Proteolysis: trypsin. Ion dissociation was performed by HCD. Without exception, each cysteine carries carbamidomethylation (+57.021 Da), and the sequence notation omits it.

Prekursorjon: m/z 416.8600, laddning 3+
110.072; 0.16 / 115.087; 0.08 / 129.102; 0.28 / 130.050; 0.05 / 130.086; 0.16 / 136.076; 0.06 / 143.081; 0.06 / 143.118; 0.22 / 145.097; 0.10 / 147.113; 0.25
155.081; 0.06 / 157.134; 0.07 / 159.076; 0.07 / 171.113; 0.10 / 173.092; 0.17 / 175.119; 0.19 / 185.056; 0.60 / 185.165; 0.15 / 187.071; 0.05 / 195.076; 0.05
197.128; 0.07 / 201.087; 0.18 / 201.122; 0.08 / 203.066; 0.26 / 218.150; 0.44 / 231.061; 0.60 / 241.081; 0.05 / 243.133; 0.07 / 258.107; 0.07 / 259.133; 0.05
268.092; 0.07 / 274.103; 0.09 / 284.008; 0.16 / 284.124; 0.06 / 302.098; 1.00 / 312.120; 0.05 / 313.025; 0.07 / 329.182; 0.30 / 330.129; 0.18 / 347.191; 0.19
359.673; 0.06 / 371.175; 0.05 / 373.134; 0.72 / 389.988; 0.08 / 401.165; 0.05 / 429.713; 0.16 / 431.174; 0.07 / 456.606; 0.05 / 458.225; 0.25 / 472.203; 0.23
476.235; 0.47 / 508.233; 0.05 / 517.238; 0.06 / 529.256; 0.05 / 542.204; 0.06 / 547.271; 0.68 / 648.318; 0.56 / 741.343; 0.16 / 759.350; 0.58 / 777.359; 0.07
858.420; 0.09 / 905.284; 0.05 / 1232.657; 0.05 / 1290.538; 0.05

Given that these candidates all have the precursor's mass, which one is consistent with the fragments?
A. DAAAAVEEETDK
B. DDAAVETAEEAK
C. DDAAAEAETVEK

DDAAVETAEEAK, candidate B. b and y ions matched: 3 for A, 11 for B and 4 for C.

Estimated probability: 99%
Peak labels: b3 at 302.098, b4 at 373.134, y5 at 547.271, b2 at 231.061, y7-H2O at 759.350, y6 at 648.318, y4 at 476.235, y2 at 218.150, y3-H2O at 329.182, y1-H2O at 129.102, a2 at 203.066, y4-H2O at 458.225, y1 at 147.113, b5 at 472.203, int(AV-CO) at 143.118, y3 at 347.191, int(AE) at 201.087, int(AEE) at 330.129, int(TA) at 173.092, y8-H2O^2 at 429.713, y1-NH3 at 130.086, int(TA-CO) at 145.097, int(AV) at 171.113, a3 at 274.103, y8-H2O at 858.420, int(AA-CO) at 115.087, y2-NH3 at 201.122, int(DAA) at 258.107, int(DA-CO) at 159.076, y7 at 777.359, int(ETAE) at 431.174, int(TA-H2O) at 155.081, int(AA) at 143.081, int(DA) at 187.071, y5-H2O at 529.256, int(AEE-H2O) at 312.120, int(AEEA) at 401.165